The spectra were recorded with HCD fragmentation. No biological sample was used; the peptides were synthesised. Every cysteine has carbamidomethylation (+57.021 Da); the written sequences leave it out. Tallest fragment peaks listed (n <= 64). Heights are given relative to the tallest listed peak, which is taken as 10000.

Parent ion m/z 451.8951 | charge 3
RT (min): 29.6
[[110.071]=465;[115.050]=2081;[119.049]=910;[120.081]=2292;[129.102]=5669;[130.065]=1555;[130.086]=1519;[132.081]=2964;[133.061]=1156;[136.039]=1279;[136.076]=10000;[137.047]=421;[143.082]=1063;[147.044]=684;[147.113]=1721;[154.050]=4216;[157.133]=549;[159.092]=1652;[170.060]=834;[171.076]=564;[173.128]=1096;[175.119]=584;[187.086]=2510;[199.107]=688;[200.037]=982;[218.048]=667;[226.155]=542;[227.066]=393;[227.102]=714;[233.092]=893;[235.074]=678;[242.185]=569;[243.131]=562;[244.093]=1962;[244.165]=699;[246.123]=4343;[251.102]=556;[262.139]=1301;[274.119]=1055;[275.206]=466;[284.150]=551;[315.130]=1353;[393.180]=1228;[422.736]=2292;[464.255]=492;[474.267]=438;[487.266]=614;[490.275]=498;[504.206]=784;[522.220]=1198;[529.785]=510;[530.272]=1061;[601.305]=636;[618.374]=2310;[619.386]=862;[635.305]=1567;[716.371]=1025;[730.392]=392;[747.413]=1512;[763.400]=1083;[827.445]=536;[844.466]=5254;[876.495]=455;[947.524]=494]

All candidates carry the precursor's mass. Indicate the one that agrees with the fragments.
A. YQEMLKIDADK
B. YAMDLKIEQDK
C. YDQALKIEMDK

Candidate C: YDQALKIEMDK.

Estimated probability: 99%
Annotated peaks:
ion	m/z
imm Y	136.076
y1-H2O+	129.102
y1+	147.113
y5+	635.305
y1-NH3+	130.086
DQA internal	315.130
y2+	262.139
y3+	393.180
y4+	522.220
y6+	763.400
y4-H2O+	504.206
a2+	251.102
y9-NH3++	529.785
y8+	947.524
y7+	876.495
y8++	474.267